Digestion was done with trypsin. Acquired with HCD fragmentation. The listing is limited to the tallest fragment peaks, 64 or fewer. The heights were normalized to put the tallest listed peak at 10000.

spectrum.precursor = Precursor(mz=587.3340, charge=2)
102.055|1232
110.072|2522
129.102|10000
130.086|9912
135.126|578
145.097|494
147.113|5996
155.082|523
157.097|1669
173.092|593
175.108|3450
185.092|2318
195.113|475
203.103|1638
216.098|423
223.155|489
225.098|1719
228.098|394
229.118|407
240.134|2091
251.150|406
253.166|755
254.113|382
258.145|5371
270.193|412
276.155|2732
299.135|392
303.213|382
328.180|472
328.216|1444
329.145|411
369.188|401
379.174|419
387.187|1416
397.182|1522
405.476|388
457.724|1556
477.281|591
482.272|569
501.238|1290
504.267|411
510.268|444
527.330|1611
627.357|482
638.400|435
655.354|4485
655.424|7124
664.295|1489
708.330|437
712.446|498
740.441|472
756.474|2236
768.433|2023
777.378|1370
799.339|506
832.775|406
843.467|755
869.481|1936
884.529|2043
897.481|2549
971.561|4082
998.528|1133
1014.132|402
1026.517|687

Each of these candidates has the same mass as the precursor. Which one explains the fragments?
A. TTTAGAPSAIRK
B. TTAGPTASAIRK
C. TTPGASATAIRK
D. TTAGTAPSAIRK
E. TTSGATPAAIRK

E fits best.

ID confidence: confident
Fragment ions: 129.10 [y1-H2O+] | 130.09 [y1-NH3+] | 145.10 [int AT-CO] | 147.11 [y1+] | 155.08 [int AT-H2O] | 173.09 [int AT] | 175.11 [a2+] | 185.09 [b2-H2O+] | 203.10 [b2+] | 216.10 [int SGA] | 240.13 [int PAA] | 270.19 [int IR] | 303.21 [y2+] | 328.22 [y6++] | 329.15 [b4-H2O+] | 477.28 [y10-H2O++] | 638.40 [y6-NH3+] | 655.42 [y6+] | 756.47 [y7+] | 884.53 [y9+] | 971.56 [y10+]